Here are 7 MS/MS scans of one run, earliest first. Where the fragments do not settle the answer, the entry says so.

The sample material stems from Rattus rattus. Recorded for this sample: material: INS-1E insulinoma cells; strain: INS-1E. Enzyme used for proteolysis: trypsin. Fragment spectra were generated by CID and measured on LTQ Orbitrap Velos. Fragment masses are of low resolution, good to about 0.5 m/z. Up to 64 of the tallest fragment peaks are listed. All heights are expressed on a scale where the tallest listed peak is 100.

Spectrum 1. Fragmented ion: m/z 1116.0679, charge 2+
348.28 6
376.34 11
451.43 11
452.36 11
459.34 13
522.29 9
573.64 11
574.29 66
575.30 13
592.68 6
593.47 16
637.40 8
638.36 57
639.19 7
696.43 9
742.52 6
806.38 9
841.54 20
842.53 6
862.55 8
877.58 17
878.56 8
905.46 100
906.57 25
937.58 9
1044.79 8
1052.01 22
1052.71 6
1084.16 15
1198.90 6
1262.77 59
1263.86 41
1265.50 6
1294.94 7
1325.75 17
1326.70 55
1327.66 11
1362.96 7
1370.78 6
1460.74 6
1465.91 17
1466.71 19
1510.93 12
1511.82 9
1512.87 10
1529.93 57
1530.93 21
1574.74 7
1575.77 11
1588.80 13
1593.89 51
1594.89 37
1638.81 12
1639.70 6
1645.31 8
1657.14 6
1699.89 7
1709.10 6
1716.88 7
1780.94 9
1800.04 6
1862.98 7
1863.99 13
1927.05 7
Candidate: [+304.2054]-AM[+15.9949]DPAVPNM[+31.9898]MIDAAK[+304.2054] (45%) or [+304.2054]-AM[+15.9949]DPAVPNMM[+31.9898]IDAAK[+304.2054] (40%)
The fragments leave the site open.
Peak assignments for the first candidate: a1+ at 348.28; b1+ at 376.34; y1+ at 451.43; y2+ at 522.29; y3+ at 593.47; b3+ at 638.36; b3+ 13C at 639.19; b5+ at 806.38; a6+ at 877.58; b6+ at 905.46; b6+ 13C at 906.57; y9+ at 1326.70; y9+ 13C at 1327.66; y12-H2O+ at 1575.77; y12+ at 1593.89; y12+ 13C at 1594.89; b12+ at 1638.81; b12+ 13C at 1639.70; b14+ at 1780.94

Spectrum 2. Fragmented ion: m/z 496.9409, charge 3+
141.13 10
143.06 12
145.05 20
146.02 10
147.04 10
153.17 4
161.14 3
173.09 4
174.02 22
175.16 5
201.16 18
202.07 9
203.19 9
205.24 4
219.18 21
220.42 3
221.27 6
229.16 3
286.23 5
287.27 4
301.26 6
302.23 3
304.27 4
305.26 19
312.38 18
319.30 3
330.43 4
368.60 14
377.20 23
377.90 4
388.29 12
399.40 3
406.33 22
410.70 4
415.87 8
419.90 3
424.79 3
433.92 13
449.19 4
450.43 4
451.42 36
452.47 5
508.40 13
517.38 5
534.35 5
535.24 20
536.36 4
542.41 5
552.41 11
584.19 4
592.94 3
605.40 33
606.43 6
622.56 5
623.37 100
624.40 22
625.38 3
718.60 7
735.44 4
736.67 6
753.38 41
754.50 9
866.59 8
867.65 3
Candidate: [+304.2054]-TEW[+31.9898]LDGK[+304.2054] (90%)
Error: -4.9 ppm; Backbone bonds with an ion: 6 of 6
Peak assignments: y3++ at 312.38; b3++ at 377.20; b1+ at 406.33; b4++ at 433.92; y1+ at 451.42; y1+ 13C at 452.47; y2+ at 508.40; b2-H2O+ at 517.38; b2+ at 535.24; b2+ 13C at 536.36; y6++ at 542.41; y3-H2O+ at 605.40; y3+ at 623.37; y3+ 13C at 624.40; b3-H2O+ at 735.44; b3+ at 753.38; b3+ 13C at 754.50; b4+ at 866.59; b4+ 13C at 867.65

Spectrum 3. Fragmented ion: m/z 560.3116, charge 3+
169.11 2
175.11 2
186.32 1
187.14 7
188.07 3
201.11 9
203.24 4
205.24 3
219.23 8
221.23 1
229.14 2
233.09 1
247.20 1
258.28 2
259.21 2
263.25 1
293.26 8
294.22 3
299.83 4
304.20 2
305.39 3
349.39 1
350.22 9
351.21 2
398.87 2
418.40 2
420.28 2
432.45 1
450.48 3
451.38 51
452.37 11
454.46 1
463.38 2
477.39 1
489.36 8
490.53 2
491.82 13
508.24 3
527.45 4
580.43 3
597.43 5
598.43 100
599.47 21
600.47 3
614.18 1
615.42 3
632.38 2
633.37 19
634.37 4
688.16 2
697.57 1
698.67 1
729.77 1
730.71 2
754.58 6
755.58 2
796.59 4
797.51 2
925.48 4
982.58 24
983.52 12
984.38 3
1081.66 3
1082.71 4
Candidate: [+304.2054]-N[+0.9840]GGVYEGVFK[+304.2054] (99%)
Error: -3.4 ppm; Backbone bonds with an ion: 6 of 9
Peak assignments: y2++ at 299.83; y1+ at 451.38; y1+ 13C at 452.37; b7++ at 491.82; y2-H2O+ at 580.43; y2+ at 598.43; y2+ 13C at 599.47; b4+ at 633.37; b4+ 13C at 634.37; y4+ at 754.58; y4+ 13C at 755.58; b5+ at 796.59; b5+ 13C at 797.51; b6+ at 925.48; b7+ at 982.58; b7+ 13C at 983.52; b8+ at 1081.66

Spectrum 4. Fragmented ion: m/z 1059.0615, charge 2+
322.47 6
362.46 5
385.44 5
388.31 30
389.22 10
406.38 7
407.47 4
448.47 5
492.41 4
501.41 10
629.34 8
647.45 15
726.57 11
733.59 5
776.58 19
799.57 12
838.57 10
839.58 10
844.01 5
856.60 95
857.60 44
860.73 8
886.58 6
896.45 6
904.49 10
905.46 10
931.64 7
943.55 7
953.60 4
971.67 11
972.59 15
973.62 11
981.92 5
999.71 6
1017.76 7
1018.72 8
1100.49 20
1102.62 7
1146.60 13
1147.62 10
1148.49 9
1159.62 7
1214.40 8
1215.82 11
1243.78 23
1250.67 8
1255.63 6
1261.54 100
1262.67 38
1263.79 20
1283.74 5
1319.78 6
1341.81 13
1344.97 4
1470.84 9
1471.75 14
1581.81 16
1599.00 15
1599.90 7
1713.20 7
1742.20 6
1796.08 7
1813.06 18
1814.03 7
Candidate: [+304.2054]-TLQEQLEN[+0.9840]GPNTQLAR (99%)
Error: +0.8 ppm; Backbone bonds with an ion: 9 of 15
Peak assignments: b1+ at 406.38; b2-H2O+ at 501.41; b3-H2O+ at 629.34; b3+ at 647.45; b4+ at 776.58; y7+ at 799.57; y8-H2O+ at 838.57; y8+ at 856.60; y8+ 13C at 857.60; b5-H2O+ at 886.58; b5+ at 904.49; y9-H2O+ at 953.60; y9+ at 971.67; b6-H2O+ at 999.71; b6+ at 1017.76; y10+ at 1100.49; b7+ at 1146.60; b7+ 13C at 1147.62; b8-H2O+ at 1243.78; b8+ at 1261.54; b8+ 13C at 1262.67; y12+ at 1341.81; y13+ at 1470.84; y14-NH3+ at 1581.81; y14+ at 1599.00; y14+ 13C at 1599.90

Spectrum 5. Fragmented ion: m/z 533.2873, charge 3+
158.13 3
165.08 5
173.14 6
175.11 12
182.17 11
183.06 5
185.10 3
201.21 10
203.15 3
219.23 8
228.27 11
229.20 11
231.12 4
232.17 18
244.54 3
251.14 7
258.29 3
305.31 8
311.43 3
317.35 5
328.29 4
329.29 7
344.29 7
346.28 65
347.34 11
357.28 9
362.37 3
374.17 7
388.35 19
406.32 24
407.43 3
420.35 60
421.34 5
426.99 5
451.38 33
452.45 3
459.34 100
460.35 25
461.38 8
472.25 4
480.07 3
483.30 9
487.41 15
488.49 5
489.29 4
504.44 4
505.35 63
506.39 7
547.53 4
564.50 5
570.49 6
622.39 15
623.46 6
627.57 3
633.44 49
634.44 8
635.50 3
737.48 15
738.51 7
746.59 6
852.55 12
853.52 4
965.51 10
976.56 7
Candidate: [+304.2054]-TVQLDDYLNGR (99%)
Error: -0.9 ppm; Backbone bonds with an ion: 10 of 10; Termini: one end was not made by the enzyme
Peak assignments: y1-NH3+ at 158.13; y1+ at 175.11; y2+ at 232.17; y3-H2O+ at 328.29; y3+ at 346.28; b1+ at 406.32; b1+ 13C at 407.43; y7++ at 426.99; y4+ at 459.34; y4+ 13C at 460.35; y8++ at 483.30; b2-H2O+ at 487.41; b2-H2O+ 13C at 488.49; b2+ at 505.35; b2+ 13C at 506.39; y9++ at 547.53; b7++ at 570.49; y5+ at 622.39; y5+ 13C at 623.46; b3+ at 633.44; b3+ 13C at 634.44; y6+ at 737.48; y6+ 13C at 738.51; b4+ at 746.59; y7+ at 852.55; y7+ 13C at 853.52; y8+ at 965.51; b6+ at 976.56

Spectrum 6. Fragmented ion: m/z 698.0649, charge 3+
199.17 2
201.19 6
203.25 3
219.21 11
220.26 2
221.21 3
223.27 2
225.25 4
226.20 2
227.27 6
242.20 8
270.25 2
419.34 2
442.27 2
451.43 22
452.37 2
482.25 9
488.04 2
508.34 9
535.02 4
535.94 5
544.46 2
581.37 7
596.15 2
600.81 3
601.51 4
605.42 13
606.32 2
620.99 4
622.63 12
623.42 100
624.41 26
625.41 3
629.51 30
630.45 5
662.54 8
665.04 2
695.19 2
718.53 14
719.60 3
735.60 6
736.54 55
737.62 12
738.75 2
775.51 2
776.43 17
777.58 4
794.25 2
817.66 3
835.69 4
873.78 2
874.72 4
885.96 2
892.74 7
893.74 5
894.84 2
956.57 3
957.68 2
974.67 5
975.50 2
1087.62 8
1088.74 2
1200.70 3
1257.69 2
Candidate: [+304.2054]-NNENPTLLGVLN[+0.9840]GK[+304.2054] (98%)
Error: -2.7 ppm; Backbone bonds with an ion: 11 of 13
Peak assignments: b1+ at 419.34; y1+ at 451.43; y1+ 13C at 452.37; y2+ at 508.34; b7++ at 544.46; y3-H2O+ at 605.42; y3-H2O+ 13C at 606.32; y3+ at 623.42; y3+ 13C at 624.41; b9++ at 629.51; b3+ at 662.54; y4-H2O+ at 718.53; b11++ at 735.60; y4+ at 736.54; y4+ 13C at 737.62; b4+ at 776.43; b4+ 13C at 777.58; y5-H2O+ at 817.66; y5+ at 835.69; y6+ at 892.74; y6+ 13C at 893.74; b6-H2O+ at 956.57; b6+ at 974.67; b6+ 13C at 975.50; b7+ at 1087.62; b7+ 13C at 1088.74; b8+ at 1200.70; b9+ at 1257.69

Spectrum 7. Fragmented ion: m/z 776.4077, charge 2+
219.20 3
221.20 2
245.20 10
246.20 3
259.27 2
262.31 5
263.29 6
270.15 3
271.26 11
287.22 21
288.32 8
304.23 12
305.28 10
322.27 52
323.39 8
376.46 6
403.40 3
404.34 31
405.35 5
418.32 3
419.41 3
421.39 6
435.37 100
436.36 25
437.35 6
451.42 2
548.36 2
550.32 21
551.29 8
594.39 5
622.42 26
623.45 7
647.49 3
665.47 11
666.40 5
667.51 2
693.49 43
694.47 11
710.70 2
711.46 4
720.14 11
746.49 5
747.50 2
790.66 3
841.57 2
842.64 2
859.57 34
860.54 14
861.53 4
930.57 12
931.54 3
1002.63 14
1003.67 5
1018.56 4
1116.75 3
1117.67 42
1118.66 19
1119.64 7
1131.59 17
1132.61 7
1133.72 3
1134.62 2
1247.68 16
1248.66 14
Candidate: [+304.2054]-VW[+31.9898]APPDDFRI (90%)
Error: -1.8 ppm; Backbone bonds with an ion: 7 of 9
Peak assignments: y2-NH3+ at 271.26; y2+ at 288.32; a1+ at 376.46; b1+ at 404.34; b1+ 13C at 405.35; y3-NH3+ at 418.32; y3+ at 435.37; y3+ 13C at 436.36; y4+ at 550.32; y4+ 13C at 551.29; a2+ at 594.39; b2+ at 622.42; b2+ 13C at 623.45; y5-H2O+ at 647.49; a3+ or y5+ at 665.47; b3+ at 693.49; b3+ 13C at 694.47; b4+ at 790.66; y7-H2O+ at 841.57; y7+ at 859.57; y7+ 13C at 860.54; y8+ at 930.57; y8+ 13C at 931.54; b6+ at 1002.63; b6+ 13C at 1003.67; b7+ at 1117.67; b7+ 13C at 1118.66; y9-NH3+ at 1131.59; y9-NH3+ 13C at 1132.61; b8-NH3+ at 1247.68; b8-NH3+ 13C at 1248.66